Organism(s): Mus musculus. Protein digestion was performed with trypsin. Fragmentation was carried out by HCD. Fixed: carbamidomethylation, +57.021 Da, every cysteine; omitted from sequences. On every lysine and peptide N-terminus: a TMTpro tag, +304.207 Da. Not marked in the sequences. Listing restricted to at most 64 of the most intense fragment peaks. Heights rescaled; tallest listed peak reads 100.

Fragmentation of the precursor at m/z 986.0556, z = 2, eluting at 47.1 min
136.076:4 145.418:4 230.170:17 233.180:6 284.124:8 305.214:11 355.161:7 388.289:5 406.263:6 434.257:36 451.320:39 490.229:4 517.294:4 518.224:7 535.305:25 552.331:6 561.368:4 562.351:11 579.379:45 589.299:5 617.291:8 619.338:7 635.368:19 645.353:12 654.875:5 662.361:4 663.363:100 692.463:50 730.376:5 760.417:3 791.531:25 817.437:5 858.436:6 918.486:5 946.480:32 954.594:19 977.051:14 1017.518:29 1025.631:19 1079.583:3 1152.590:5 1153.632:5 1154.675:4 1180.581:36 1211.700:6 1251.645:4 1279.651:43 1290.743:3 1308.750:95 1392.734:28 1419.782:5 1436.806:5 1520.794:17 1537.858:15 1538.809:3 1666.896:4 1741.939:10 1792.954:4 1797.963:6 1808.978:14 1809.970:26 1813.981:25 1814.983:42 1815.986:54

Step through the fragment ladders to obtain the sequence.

The neutral mass is 1970.097 Da for the 2+ precursor at m/z 986.0556.

Reading the y ions from the C-terminus, with water plus a proton (19.018) as the start:
y1 451.320: +432.302 = K(+304.21)
y2 579.379: +128.059 = Q
y3 692.463: +113.084 = L/I
y4 791.531: +99.068 = V
y5 954.594: +163.063 = Y
y6 1025.631: +71.037 = A
y7 1154.675: +129.044 = E
y8 1211.700: +57.025 = G
y9 1308.750: +97.050 = P
y10 1436.806: +128.056 = Q
y11 1537.858: +101.052 = T
From the final y ion to the full peptide (MH+): 433.25 = E with the terminal +304.21

b ions, from the N-terminus, starting at a proton (1.007):
b1 434.257: +433.250 = E with the terminal +304.21
b2 535.305: +101.048 = T
b3 663.363: +128.058 = Q
b4 760.417: +97.054 = P
b5 817.437: +57.020 = G
b6 946.480: +129.043 = E
b7 1017.518: +71.038 = A
b8 1180.581: +163.063 = Y
b9 1279.651: +99.070 = V
b10 1392.734: +113.083 = L/I
b11 1520.794: +128.060 = Q
Taking water and the last b ion from MH+ leaves 432.30 = K(+304.21)

The spectrum is assigned to ETQPGEAYVIQK, calculated mass 1970.097 Da. The steps do not tell L from I, so the letters chosen there are not shown by the ladders.

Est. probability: 0.99
Peak labels:
y1 451.320
y2 579.379
y3 692.463
y4 791.531
y5 954.594
y6 1025.631
y7 1154.675
y8 1211.700
y9 1308.750
y9(2+) 654.875
y10 1436.806
y11 1537.858
b1 434.257
b2 535.305
b3 663.363
b4 760.417
b5 817.437
b6 946.480
b7 1017.518
b8 1180.581
b9 1279.651
b10 1392.734
b11 1520.794
y2-H2O 561.368
y2-NH3 562.351
y9-H2O 1290.743
y10-NH3 1419.782
b2-H2O 517.294
b3-H2O 645.353
a1 406.263
a3 635.368
a6 918.486
a8 1152.590
prec-H2O(2+) 977.051
internal PGE 284.124
internal PGEA 355.161
internal PGEAY 518.224
internal PGEAYV 617.291
immonium Y 136.076
whole tag 305.214